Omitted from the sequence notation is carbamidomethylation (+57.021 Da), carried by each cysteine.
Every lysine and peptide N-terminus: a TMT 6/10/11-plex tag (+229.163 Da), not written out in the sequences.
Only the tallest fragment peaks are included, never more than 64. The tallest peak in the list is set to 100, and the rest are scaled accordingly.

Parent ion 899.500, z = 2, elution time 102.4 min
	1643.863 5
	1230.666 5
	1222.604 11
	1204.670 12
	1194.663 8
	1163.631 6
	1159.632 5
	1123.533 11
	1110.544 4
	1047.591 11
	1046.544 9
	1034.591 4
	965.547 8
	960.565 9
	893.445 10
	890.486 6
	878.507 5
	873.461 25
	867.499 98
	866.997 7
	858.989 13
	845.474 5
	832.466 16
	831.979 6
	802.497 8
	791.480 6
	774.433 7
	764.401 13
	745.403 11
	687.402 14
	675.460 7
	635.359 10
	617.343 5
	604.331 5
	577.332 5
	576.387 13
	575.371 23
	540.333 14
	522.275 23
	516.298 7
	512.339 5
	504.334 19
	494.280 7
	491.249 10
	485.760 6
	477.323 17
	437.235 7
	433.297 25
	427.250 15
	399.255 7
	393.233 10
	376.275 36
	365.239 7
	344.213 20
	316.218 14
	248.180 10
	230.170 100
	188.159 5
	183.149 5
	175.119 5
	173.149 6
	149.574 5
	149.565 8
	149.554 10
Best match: YEIEETEVVTK
Chance of being right: 99%
Mods: only the fixed ones | Elemental formula: C75[13C]8H134N14[15N]2O27 | Calculated mass: 1796.9813 Da | Share of listed intensity explained: 36% | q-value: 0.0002 | Precursor neutral mass: 1796.985 Da
Fragment ions: y1 +K 376.28, y2 +T 477.32, y3 +V 576.39, y4 +V 675.46, y7 +ETE 1034.59, y8 +E 1163.63, b1 +Y 393.23, b2 +E 522.28, b3 +I 635.36, b4 +E 764.40, b5 +E 893.45, b7 +TE 1123.53, b8 +V 1222.60, b3-18 617.34, a1 365.24, a2 494.28, p-18^2 890.49, intact tag 230.17

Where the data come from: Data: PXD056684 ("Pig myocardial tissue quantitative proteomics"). Sample: Sus scrofa domesticus. Myocardial proteins were digested with trypsin on 30K filters and labelled with TMT10plex. Peptides were separated on a 50 cm C18 nano-column with a 300 min gradient and analysed on an Orbitrap Fusion by DDA with HCD fragmentation. The sample: strain: Large White; material: myocardial tissue. The proteins underwent trypsin digestion. Which instrument and fragmentation? Orbitrap Fusion and HCD.